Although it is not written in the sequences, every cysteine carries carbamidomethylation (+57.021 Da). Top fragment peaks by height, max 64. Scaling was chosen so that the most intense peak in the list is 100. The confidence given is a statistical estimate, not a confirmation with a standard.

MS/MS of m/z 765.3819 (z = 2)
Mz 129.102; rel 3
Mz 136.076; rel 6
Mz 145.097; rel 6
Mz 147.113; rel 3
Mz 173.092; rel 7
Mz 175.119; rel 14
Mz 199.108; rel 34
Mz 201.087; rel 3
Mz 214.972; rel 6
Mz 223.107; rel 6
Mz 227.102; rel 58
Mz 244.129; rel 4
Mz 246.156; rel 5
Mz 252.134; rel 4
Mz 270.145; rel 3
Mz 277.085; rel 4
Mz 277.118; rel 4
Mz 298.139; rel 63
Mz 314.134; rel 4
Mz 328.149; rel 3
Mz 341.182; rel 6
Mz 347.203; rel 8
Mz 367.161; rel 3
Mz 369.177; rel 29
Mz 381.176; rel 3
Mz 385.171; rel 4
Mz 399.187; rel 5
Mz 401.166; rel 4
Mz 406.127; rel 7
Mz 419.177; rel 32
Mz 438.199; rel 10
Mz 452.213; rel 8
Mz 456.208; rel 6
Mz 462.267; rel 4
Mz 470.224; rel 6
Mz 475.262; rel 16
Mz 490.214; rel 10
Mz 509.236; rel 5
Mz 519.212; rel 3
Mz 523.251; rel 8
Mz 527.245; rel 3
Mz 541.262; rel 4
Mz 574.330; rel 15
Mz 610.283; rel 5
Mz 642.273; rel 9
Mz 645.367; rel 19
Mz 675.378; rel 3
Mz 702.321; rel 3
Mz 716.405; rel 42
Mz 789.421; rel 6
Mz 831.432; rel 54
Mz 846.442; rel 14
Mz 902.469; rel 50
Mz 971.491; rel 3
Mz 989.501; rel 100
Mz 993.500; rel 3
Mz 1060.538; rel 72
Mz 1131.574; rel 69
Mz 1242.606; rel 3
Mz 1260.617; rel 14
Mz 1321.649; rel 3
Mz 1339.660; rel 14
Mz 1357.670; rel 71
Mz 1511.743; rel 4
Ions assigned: y1 (175.12), y2 (246.16), y3 (347.20), y4 (475.26), y5 (574.33), y6 (645.37), y7 (716.41), y8 (831.43), y9 (902.47), y10 (989.50), y11 (1060.54), y12 (1131.57), y13 (1260.62), y14 (1357.67), b2 (173.09), b3 (270.15), b4 (399.19), b5 (470.22), b6 (541.26), y10-H2O (971.49), y13-H2O (1242.61), y14-H2O (1339.66), b3-H2O (252.13), b4-H2O (381.18), b5-H2O (452.21), b6-H2O (523.25), b7-H2O (610.28), a2 (145.10), int. TP (199.11), int. EA (201.09), int. PE (227.10), int. PEA (298.14), int. TPE (328.15), int. PEAA (369.18), int. PEAAS (456.21), int. PEAASA (527.25)
What it could be:
1) ATPEAASADAAVQTAR: 99%
Calculated monoisotopic mass: 1528.7481 Da | Intensity explained: 83% | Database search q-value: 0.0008 | Precursor neutral mass: 1528.749 Da | Order not fixed by the main ion series: A1-T2

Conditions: The origin of the sample is Nicotiana benthamiana. Recorded for this sample: material: leaf; extract: streptavidin-enriched biotinylated proteins; treatment: biotin labelling; method: Q Exactive HF, top7; pooled peak list. Protein digestion was performed with trypsin. Fragments with a clear isotope pattern were recalculated as singly charged ions.